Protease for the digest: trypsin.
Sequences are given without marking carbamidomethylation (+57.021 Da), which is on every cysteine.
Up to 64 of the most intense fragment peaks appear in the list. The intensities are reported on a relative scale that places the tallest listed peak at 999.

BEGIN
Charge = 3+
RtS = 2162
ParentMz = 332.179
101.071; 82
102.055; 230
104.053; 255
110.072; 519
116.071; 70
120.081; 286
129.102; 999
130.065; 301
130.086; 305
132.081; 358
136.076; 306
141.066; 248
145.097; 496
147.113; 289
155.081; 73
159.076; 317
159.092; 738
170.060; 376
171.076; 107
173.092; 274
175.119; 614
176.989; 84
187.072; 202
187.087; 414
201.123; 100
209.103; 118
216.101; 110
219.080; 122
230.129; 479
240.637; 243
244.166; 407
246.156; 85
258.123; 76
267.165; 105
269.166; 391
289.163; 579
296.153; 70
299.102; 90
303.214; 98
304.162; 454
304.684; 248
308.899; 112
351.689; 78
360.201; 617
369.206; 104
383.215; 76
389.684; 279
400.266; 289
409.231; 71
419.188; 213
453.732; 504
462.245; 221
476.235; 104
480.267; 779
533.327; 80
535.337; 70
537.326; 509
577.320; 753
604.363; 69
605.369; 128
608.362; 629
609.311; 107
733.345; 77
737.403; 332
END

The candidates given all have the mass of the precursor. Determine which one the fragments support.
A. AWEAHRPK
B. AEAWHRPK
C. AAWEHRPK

A

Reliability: 99%
Interpreted peaks:
mz,ion
147.113,y1+
244.166,y2+
400.266,y3+
537.326,y4+
269.166,y4++
608.362,y5+
304.684,y5++
737.403,y6+
369.206,y6++
462.245,y7++
258.123,b2+
129.102,y1-H2O+
130.086,y1-NH3+
360.201,y6-H2O++
453.732,y7-NH3++
733.345,b6-H2O+
230.129,a2+
102.055,immonium E
110.072,immonium H
159.092,immonium W